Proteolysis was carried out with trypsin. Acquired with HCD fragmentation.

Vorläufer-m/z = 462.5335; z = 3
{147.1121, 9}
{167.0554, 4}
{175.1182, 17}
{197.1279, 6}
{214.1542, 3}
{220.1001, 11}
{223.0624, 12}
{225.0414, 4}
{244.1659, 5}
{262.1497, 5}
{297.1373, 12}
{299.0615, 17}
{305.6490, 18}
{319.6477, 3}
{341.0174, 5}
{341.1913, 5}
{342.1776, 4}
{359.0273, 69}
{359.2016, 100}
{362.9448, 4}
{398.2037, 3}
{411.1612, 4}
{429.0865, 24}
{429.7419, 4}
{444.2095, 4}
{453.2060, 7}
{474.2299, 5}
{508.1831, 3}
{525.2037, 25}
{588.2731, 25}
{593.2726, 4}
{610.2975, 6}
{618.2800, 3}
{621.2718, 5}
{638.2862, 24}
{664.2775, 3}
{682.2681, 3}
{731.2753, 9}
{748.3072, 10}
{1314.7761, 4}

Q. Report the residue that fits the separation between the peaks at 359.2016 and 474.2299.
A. The residue matching the gap of 115.0283 is aspartate (D), residue mass 115.0269.

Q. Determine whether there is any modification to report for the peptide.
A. Yes. To report: carbamidomethylation on C7.

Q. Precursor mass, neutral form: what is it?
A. 1384.579 Da. Working: subtract the proton mass 1.00728 from the m/z, then multiply by 3.

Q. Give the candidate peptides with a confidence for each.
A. TGHDNLC(+57.02)NDPSR
Confidence in the match: high
Close rivals: none

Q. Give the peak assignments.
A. 359.2016 -> y3; 588.2731 -> y5; 525.2037 -> b5; 638.2862 -> b6; 175.1182 -> y1; 748.3072 -> y6; 731.2753 -> y6-NH3; 341.1913 -> y3-H2O; 474.2299 -> y4; 262.1497 -> y2; 411.1612 -> b4; 342.1776 -> y3-NH3; 319.6477 -> b6²⁺; 508.1831 -> b5-NH3